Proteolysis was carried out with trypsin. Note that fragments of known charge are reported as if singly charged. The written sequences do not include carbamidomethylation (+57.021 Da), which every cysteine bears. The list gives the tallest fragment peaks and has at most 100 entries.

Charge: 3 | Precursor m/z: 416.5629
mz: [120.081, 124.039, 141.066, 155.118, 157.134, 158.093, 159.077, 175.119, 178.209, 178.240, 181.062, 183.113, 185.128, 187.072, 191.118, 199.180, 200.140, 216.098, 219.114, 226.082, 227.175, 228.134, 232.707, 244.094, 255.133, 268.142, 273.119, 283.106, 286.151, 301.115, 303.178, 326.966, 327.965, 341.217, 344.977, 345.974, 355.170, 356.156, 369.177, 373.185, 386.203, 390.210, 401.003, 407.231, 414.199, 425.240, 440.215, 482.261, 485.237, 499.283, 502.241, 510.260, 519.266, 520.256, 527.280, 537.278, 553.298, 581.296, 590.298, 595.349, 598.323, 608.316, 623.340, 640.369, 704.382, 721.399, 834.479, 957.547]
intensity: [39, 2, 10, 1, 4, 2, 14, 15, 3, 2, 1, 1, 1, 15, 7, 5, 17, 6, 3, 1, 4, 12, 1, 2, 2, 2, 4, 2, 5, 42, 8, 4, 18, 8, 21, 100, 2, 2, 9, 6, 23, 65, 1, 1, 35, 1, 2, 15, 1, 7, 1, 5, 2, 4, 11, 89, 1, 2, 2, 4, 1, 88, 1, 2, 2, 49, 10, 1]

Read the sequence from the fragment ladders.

At charge 3+, a precursor m/z of 416.5629 gives a neutral mass of 1246.667 Da.

From the C-terminus, the y series, with water plus one proton (19.018) as its origin:
y1 175.119: +156.101 = R
y2 303.178: +128.059 = Q
y3 390.210: +87.032 = S
y4 537.278: +147.068 = F
y5 608.316: +71.038 = A
y6 721.399: +113.083 = L/I
y7 834.479: +113.080 = L/I
Difference between MH+ and the last y ion: 413.20 = a gap (residues unknown)

b ions read from the N-terminal end; the starting point is a proton (1.007):
b? 187.072: +186.065 = a gap that may be W, or A + D, or E + G (this step gives no order)
b? 301.115: +114.043 = N
b? 414.199: +113.084 = L/I
b? 527.280: +113.081 = L/I
b? 640.369: +113.089 = L/I

Partial sequence: [186.065]NLLLAFSQR. I and L are not distinguished.

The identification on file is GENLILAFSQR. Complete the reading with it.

186.065 = GE (calculated 186.064)
Its calculated mass is 1246.667 Da, and the precursor gives 1246.667.

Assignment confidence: 99%
Fragment assignments: 175.119 -> y1 +R, 303.178 -> y2 +Q, 390.210 -> y3 +S, 537.278 -> y4 +F, 608.316 -> y5 +A, 721.399 -> y6 +L, 834.479 -> y7 +I, 187.072 -> b2 +GE, 301.115 -> b3 +N, 414.199 -> b4 +L, 527.280 -> b5 +I, 640.369 -> b6 +L, 158.093 -> y1-NH3, 286.151 -> y2-NH3, 373.185 -> y3-NH3, 519.266 -> y4-H2O, 520.256 -> y4-NH3, 283.106 -> b3-H2O, 510.260 -> b5-NH3, 623.340 -> b6-NH3, 159.077 -> a2, 273.119 -> a3, 386.203 -> a4, 157.134 -> int LA-CO, 185.128 -> int LA, 191.118 -> int AF-CO, 199.180 -> int LI-CO, 200.140 -> int NL-CO, 216.098 -> int SQ, 219.114 -> int AF, 226.082 -> int EN-H2O, 227.175 -> int LI, 228.134 -> int NL, 244.094 -> int EN, 341.217 -> int NLI, 120.081 -> imm(F)